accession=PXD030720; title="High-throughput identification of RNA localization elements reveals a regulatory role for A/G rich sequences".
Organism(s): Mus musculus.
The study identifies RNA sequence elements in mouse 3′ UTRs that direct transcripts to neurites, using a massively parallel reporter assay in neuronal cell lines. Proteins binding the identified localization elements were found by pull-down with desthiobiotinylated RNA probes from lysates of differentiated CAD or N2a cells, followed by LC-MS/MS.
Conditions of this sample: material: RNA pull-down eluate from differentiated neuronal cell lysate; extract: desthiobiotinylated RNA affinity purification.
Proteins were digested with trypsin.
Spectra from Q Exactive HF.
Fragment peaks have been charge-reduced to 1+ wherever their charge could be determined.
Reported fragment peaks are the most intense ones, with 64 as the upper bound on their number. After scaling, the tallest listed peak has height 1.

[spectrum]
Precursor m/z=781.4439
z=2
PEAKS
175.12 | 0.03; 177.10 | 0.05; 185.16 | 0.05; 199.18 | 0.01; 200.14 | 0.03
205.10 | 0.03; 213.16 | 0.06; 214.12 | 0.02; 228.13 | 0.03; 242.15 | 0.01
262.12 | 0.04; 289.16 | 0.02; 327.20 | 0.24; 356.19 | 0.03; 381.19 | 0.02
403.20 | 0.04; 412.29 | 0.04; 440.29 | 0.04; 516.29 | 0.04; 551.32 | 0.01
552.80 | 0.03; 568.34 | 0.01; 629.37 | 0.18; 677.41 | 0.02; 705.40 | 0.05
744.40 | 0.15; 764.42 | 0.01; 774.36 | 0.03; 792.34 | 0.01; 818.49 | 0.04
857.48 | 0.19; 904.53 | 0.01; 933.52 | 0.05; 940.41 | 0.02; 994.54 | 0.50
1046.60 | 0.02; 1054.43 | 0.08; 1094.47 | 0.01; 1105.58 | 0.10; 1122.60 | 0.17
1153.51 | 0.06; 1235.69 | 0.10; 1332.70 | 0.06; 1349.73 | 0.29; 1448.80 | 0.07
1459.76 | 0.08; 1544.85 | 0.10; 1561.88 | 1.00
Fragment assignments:
175.12 → y1+
289.16 → y2+
403.20 → y3+
516.29 → y4+
629.37 → y5+
744.40 → y6+
857.48 → y7+
994.54 → y8+
1122.60 → y9+
1235.69 → y10+
1349.73 → y11+
1448.80 → y12+
213.16 → b2+
327.20 → b3+
440.29 → b4+
568.34 → b5+
705.40 → b6+
818.49 → b7+
933.52 → b8+
1046.60 → b9+
1105.58 → y9-NH3+
552.80 → y9-H2O++
1332.70 → y11-NH3+
551.32 → b5-NH3+
185.16 → a2+
412.29 → a4+
677.41 → a6+
1561.88 → precursor+
200.14 → int(NL-CO)
214.12 → int(VN)
228.13 → int(NL)
242.15 → int(LQ)
356.19 → int(NLQ)
What it could be:
#1 LVNLQHLDLLNNR, very high
PTMs: none
Molecular formula: C68H116N22O20
Calculated monoisotopic mass: 1560.8736 Da
Matched intensity: 87%
Source protein: Leucine-rich repeat-containing protein 59 (Lrrc59, Q922Q8)
Position in protein: 84-96
Species: Mus musculus